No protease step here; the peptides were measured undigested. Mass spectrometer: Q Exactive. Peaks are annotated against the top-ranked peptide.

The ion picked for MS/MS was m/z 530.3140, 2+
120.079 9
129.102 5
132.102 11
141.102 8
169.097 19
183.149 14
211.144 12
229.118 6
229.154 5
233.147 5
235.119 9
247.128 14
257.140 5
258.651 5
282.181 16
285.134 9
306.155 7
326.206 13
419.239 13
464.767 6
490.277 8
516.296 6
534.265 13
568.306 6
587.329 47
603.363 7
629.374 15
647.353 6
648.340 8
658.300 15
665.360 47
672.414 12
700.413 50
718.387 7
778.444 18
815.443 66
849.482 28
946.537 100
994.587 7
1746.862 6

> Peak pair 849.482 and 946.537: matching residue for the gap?
Spacing 97.055 -> proline (P), residue mass 97.053.

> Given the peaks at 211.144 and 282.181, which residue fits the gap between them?
Between the peaks lies a gap of 71.037, matching alanine (A), for which the residue mass is 71.037.

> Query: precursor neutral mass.
By the relation M = (m/z − 1.00728) × 2, M is 1058.613 Da.

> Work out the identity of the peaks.
132.102: y1+, 247.128: y2+, 568.306: y5+, 665.360: y6+, 778.444: y7+, 849.482: y8+, 946.537: y9+, 211.144: b2+, 282.181: b3+, 629.374: b6+, 700.413: b7+, 464.767: b9++, 229.118: y2-H2O+, 647.353: y6-H2O+, 183.149: a2+, 672.414: a7+, 141.102: int PA-CO, 169.097: int PA, 235.119: int PH, 306.155: int PHA, 419.239: int ALPH, 516.296: int PALPH, 534.265: int PHAID, 587.329: int PALPHA

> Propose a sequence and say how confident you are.
1. LPALPHAIDL 99%

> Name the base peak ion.
The peak at m/z 946.537 is assigned to y9+, which represents the last 9 residues (PALPHAIDL), charge 1+.